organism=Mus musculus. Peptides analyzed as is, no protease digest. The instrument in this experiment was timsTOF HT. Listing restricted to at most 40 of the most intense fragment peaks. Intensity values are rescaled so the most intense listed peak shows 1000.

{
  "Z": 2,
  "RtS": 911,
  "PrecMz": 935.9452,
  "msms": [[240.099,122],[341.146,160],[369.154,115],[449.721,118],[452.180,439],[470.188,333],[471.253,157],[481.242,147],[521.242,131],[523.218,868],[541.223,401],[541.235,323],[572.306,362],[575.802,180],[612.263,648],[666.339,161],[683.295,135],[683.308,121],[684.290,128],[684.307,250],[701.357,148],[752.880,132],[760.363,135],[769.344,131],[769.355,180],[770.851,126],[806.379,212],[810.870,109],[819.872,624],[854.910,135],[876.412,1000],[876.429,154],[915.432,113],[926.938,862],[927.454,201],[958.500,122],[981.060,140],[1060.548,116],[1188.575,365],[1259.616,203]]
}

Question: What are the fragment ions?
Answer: {"y4": 471.253, "y5": 572.306, "y8": 958.500, "y10": 1188.575, "y11": 1259.616, "y13++": 701.357, "b2": 240.099, "b4": 470.188, "b5": 541.223, "b6": 612.263, "b7": 683.295, "b14++": 769.344, "b15++": 819.872, "b16++": 876.412, "b4-H2O": 452.180, "b5-H2O": 523.218, "b15-H2O++": 810.870, "a3": 341.146, "precursor-H2O++": 926.938}

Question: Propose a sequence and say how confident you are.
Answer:
1) (pyro)-QQETAAAETETRTHTLT: 99%

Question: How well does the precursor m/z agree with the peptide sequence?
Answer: m/z (calc) = 935.9425; error = +2.9 ppm.